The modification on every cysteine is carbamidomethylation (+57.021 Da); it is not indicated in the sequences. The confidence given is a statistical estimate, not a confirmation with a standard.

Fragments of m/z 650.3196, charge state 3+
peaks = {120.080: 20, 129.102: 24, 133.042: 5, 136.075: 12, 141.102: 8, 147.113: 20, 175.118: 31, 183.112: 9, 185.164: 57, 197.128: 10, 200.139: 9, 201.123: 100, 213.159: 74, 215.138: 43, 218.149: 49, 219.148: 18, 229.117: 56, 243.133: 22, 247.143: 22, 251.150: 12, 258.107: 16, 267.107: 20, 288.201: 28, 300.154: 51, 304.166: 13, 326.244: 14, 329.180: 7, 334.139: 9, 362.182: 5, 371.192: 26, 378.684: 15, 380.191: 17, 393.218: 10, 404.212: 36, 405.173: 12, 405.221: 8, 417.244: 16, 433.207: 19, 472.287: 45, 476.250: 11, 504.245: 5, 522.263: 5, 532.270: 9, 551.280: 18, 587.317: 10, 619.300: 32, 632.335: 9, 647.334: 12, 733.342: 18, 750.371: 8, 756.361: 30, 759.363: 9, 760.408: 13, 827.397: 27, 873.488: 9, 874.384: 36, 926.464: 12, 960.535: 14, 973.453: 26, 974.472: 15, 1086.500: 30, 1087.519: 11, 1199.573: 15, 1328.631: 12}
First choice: DLAALHEICVAHSDELR
Certainty: confident, 99%
Error: -5.3 ppm; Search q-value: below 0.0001; Source protein: Ras GTPase-activating protein 1 (Rasa1, E9PYG6); Organism: Mus musculus
Marked peaks: 175.118: y1 +R, 288.201: y2 +L, 417.244: y3 +E, 532.270: y4 +D, 619.300: y5 +S, 756.361: y6 +H, 378.684: y6 2+, 827.397: y7 +A, 926.464: y8 +V, 1086.500: y9 +C, 1199.573: y10 +I, 1328.631: y11 +E, 733.342: y12 2+ +H, 229.117: b2 +DL, 300.154: b3 +A, 371.192: b4 +A, 750.371: b7 +LHE, 201.123: a2, 362.182: internal LHE-H2O, 380.191: internal LHE, 133.042: imm(C(cam))

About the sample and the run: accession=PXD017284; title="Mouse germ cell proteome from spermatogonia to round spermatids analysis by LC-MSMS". Sample from Mus musculus. Protease used: trypsin. Instrument: Q Exactive HF; fragmentation: HCD.